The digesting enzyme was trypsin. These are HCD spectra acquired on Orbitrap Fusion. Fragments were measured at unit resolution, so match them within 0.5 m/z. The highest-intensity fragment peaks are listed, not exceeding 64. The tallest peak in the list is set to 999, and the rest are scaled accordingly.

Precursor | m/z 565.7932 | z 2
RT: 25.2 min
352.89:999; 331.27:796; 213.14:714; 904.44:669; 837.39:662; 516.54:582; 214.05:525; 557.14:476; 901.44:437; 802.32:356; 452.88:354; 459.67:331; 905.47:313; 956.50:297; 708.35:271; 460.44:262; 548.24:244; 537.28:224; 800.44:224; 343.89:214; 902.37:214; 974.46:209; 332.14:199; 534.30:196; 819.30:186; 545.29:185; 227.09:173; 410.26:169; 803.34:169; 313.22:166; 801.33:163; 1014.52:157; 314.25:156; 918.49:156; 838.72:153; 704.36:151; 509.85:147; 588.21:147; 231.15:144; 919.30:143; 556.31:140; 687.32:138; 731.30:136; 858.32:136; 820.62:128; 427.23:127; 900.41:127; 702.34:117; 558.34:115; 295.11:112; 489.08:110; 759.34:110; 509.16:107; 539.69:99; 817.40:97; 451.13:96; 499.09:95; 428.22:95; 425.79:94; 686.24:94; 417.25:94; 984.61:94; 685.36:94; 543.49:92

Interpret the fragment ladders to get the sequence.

Given a precursor m/z of 565.7932 and a charge of 2+, the neutral mass equals 1129.572 Da.

With water plus a proton (19.018) as the starting point, the y ladder from the C-terminus reads:
y2 331.27: +312.25 = a mass that would fit R + R
y ion 704.36: +373.09 = residues not identified by this step
y ion 819.30: +114.94 = D
y ion 918.49: +99.19 = V
Difference between MH+ and the last y ion: 212.09 = perhaps D + P, or L/I + V (order unknown)

b ladder as read from the N-terminus, with a proton (1.007) as the base:
b2 213.14: +212.13 = perhaps D + P, or L/I + V (order unknown)
b4 427.23: +214.09 = perhaps D + V, or L/I + T (order unknown)
b5 556.31: +129.08 = E
b6 685.36: +129.05 = E
b7 800.44: +115.08 = D
b8 956.50: +156.06 = R
From the end of the b ladder to the whole peptide (MH+, less water): 156.07 = R

The steps fix [212.13 Da]VDEEDRR, where a mass stands for residues that they leave open.

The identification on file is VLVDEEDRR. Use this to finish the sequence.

212.13 = VL (calculated 212.152)
The whole peptide comes to 1129.573 Da, against 1129.572 measured.

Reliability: very high, 99%
Labelled peaks: 352.89 y5(2+), 331.27 y2, 213.14 b2, 516.54 y8(2+), 557.14 parent-H2O(2+), 901.44 y7-NH3, 802.32 y6-NH3, 459.67 y7(2+), 956.50 b8, 800.44 b7, 902.37 y7-NH3 isotope, 819.30 y6, 410.26 y6(2+) or b4-NH3, 803.34 y6-NH3 isotope, 313.22 y2-H2O, 1014.52 y8-NH3, 918.49 y7, 704.36 y5, 556.31 b5, 687.32 y5-NH3, 427.23 b4, 900.41 y7-H2O, 685.36 b6